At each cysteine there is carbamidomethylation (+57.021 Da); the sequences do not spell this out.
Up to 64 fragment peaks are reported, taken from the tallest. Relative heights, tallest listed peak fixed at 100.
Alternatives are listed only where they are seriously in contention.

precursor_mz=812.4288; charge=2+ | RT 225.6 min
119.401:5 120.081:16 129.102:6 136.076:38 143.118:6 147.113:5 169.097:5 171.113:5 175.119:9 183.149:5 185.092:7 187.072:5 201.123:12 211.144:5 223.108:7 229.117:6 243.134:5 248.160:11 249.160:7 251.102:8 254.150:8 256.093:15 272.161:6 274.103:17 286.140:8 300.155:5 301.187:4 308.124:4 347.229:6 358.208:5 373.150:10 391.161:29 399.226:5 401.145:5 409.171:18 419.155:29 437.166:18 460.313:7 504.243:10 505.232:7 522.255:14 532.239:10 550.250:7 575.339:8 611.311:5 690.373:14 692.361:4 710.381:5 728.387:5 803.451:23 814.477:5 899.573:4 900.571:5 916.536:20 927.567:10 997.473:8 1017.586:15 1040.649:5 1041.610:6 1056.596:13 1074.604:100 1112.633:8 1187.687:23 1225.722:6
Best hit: EGSYIGTLIDDLVTK (prob. 99%)
Chemical formula: C72H118N16O26
Theoretical neutral mass: 1622.8403 Da
Precursor mass error: +1.7 ppm
Cleavages seen: 13 of 14
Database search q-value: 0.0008
Order not shown by the fragments: E1-G2
Identified fragments: {"129.10": "y1-H2O", "136.08": "Imm-Y", "143.12": "int IG-CO", "147.11": "y1", "171.11": "int IG", "187.07": "b2", "201.12": "int VT", "223.11": "int SY-CO", "229.12": "int ID", "248.16": "y2", "251.10": "int SY", "254.15": "int IGT-H2O", "256.09": "b3-H2O", "272.16": "int IGT", "274.10": "b3", "308.12": "int GSY", "347.23": "y3", "409.17": "a4", "419.16": "b4-H2O", "437.17": "b4", "460.31": "y4", "522.26": "a5", "532.24": "b5-H2O", "550.25": "b5", "575.34": "y5", "690.37": "y6", "803.45": "y7", "916.54": "y8", "1017.59": "y9", "1056.60": "y10-H2O", "1074.60": "y10", "1187.69": "y11"}

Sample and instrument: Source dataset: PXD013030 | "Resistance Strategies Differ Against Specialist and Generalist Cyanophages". Recorded for this sample: organism: Synechococcus; treatment: cyanophage infection. Cleaved with trypsin. The measurements used Q Exactive as the mass spectrometer and HCD for fragmentation.